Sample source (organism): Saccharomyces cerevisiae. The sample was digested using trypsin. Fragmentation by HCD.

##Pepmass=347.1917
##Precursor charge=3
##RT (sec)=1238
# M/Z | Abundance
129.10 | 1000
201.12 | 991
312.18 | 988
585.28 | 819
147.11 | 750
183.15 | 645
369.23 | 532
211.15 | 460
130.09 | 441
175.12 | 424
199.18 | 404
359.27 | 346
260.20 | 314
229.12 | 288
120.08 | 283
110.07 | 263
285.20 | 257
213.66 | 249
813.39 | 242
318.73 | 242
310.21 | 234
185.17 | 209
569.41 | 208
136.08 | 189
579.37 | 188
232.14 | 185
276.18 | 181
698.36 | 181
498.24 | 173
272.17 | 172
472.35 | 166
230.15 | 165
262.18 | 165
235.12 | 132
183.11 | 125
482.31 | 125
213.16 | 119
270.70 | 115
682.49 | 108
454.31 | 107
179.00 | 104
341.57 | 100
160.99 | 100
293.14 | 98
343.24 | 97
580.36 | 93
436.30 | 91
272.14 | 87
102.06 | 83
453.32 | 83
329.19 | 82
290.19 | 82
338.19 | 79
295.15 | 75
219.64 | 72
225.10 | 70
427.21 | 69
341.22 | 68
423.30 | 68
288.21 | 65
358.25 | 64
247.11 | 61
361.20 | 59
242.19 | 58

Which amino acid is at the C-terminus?
R, arginine.

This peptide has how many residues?
It has 9 residues.

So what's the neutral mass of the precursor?
1038.553 Da, from (m/z − 1.00728) × 3.

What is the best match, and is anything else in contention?
IIDLSADHR, very strong, 99%

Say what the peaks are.
110.07 = imm(H), 175.12 = y1, 199.18 = a2, 293.14 = y5^2, 295.15 = y2-NH3, 312.18 = y2, 427.21 = y3, 498.24 = y4, 585.28 = y5, 698.36 = y6, 813.39 = y7
Apparently also in the isolation window: KTKLPIVIK (3+, m/z 347.25): 147.11 = y1, 230.15 = b2, 260.20 = y2, 358.25 = b3, 359.27 = y3, 472.35 = y4, 569.41 = y5, 682.49 = y6